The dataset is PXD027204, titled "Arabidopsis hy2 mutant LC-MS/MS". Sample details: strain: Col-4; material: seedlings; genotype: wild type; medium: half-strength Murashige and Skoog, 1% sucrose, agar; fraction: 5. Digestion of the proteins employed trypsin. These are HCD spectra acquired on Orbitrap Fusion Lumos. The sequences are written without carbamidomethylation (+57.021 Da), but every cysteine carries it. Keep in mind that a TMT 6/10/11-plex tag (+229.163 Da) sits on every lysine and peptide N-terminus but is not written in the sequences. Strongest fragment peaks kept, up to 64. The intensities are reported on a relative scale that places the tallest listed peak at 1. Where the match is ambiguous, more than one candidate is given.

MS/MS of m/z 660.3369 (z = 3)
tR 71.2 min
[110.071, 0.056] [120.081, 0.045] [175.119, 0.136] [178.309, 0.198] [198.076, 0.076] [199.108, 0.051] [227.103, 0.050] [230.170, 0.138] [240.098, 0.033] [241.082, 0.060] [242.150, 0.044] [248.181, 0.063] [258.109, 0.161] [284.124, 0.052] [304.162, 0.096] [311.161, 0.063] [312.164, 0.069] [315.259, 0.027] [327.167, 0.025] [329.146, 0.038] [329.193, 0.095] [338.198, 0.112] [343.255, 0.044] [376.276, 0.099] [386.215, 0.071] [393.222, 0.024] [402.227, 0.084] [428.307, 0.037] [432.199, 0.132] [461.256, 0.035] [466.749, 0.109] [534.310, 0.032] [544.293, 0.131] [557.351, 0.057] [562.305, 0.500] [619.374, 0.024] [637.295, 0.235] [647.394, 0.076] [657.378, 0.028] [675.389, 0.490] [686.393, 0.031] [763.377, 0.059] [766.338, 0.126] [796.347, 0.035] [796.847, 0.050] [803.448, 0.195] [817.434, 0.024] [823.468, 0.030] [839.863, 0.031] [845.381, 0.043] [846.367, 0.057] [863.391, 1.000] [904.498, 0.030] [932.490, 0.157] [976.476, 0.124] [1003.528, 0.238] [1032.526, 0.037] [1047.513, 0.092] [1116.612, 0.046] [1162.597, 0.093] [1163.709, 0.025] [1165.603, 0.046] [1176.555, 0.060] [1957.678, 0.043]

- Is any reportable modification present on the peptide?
  No, none.

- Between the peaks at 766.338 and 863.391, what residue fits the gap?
  The distance between the peaks is 97.053, which fits the residue mass of proline (P), 97.053.

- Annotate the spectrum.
  imm. F 120.081; y1 175.119; int PE-28 199.108; int PE 227.103; whole tag 230.170; int QE-18 240.098; int IQ 242.150; int QE 258.109; int PEG 284.124; y2 304.162; int QEA 329.146; y7(2+) 432.199; b3 461.256; a4 534.310; b4-18 544.293; b4 562.305; y5 637.295; a5 647.394; b5-18 657.378; b5 675.389; y6 766.338; b6 803.448; y7-18 845.381; y7-17 846.367; y7 863.391; a7 904.498; b7 932.490; y8 976.476; b8 1003.528; y9 1047.513; b9 1116.612; y10 1176.555

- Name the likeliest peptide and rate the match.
  GSSTIQEALPEGFEER (confidence 0.99)

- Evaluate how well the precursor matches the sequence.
  A theoretical m/z of 660.3355 puts the error at +2.1 ppm.

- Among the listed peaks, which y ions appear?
  y1, y2, y5, y6, y7, y8, y9 and y10.

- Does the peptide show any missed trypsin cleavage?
  Zero.